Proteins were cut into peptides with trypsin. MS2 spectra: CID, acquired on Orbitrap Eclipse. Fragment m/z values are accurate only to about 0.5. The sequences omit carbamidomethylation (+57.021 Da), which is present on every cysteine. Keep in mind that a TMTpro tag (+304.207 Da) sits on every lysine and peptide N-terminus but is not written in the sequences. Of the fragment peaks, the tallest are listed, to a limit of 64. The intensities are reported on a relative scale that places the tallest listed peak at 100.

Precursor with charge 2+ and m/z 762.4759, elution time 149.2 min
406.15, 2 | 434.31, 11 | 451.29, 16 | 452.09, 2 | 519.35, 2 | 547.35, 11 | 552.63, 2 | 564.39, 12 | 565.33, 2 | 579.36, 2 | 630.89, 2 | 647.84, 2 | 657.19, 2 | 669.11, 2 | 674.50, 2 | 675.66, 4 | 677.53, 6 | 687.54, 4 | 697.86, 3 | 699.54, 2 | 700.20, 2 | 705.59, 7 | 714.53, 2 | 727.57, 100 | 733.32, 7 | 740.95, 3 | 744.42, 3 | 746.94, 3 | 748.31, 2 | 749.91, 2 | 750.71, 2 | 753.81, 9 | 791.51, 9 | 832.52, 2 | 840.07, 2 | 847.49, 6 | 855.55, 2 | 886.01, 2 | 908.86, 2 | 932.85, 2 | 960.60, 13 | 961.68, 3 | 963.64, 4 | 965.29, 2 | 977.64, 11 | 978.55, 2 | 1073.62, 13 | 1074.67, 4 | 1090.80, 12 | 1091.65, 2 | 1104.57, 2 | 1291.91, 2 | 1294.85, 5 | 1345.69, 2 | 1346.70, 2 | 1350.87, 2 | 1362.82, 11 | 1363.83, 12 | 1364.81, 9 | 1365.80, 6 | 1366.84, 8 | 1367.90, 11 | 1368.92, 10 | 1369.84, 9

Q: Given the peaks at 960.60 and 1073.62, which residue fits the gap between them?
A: The residue mass of leucine or isoleucine (L/I) is 113.08, which matches the gap of 113.02.

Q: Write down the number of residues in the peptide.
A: Number of residues: 7.

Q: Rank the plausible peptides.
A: ELWNLLK (prob. 99%)

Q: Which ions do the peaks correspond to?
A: 451.29: y1, 564.39: y2, 677.53: y3, 791.51: y4, 977.64: y5, 1090.80: y6, 434.31: b1, 547.35: b2, 733.32: b3, 847.49: b4, 960.60: b5, 1073.62: b6, 705.59: a3, 753.81: precursor-H2O^2, 565.33: y2+i, 961.68: b5+i, 978.55: y5+i, 1074.67: b6+i, 1091.65: y6+i

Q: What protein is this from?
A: Inhibitor of nuclear factor kappa-B kinase subunit beta (IKBKB, O14920), residues 653 to 659.

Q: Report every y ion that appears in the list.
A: y1, y2, y3, y4, y5 and y6.

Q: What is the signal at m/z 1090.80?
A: mz=1090.80; ion=y6; description=the last 6 residues (LWNLLK), charge 1+